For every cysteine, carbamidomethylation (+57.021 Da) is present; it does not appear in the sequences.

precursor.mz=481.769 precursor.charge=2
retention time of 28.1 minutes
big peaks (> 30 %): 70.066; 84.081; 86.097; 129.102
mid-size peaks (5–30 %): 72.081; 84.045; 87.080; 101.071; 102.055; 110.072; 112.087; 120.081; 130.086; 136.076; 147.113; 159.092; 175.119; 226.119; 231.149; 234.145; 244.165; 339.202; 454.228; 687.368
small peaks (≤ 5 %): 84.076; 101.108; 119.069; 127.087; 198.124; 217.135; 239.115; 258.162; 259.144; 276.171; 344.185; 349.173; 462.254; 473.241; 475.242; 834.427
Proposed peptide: KFPQIDSK
Match probability: 0.99
Other candidates: -
Modified residues: none
Monoisotopic mass: 961.5233 Da
Matched intensity: 73%
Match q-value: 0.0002
From protein: Nck-associated protein 1 (DPMN_007431, A0A9D4MXC6)
Location: 62-69
Taxon: Dreissena polymorpha
Neutral mass: 961.523 Da
Order taken from the database: P3-Q4
What each peak is: 70.066 is imm P; 84.045 is imm Q-NH3; 84.081 is imm K-NH3; 86.097 is imm L/I; 101.071 is imm Q; 101.108 is a1; 120.081 is imm F; 129.102 is y1-H2O; 130.086 is y1-NH3; 147.113 is y1; 234.145 is y2; 258.162 is b2-H2O; 259.144 is b2-NH3; 276.171 is b2; 339.202 is int. PQI; 344.185 is y6++; 349.173 is y3; 454.228 is int. PQID; 462.254 is y4; 687.368 is y6; 834.427 is y7

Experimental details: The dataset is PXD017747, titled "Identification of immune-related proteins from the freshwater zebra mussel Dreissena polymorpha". Organism of origin: Dreissena polymorpha. Proteolysis: trypsin. Acquisition instrument: Q Exactive HF.